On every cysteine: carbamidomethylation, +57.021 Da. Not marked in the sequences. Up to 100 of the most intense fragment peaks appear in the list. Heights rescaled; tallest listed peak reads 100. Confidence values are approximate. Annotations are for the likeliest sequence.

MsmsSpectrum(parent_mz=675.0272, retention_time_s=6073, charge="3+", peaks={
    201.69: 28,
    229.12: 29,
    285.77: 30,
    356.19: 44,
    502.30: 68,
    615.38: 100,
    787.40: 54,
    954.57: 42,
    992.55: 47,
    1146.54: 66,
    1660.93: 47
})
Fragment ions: 229.12 -> internal-LD | 356.19 -> b3-H2O | 502.30 -> y4 | 615.38 -> y5 | 787.40 -> b7 | 992.55 -> y8 | 1146.54 -> b10
Match: YPLELNGMLDYVLNQLK
Reliability: 90%
Formula: C93H147N21O27S | Theoretical neutral mass: 2022.0496 Da | Precursor mass error: +5.0 ppm | Backbone bonds with an ion: 5 of 16 | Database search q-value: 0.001 | Precursor neutral mass: 2022.060 Da

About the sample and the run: Digestion protease: trypsin. Ion dissociation was performed by HCD.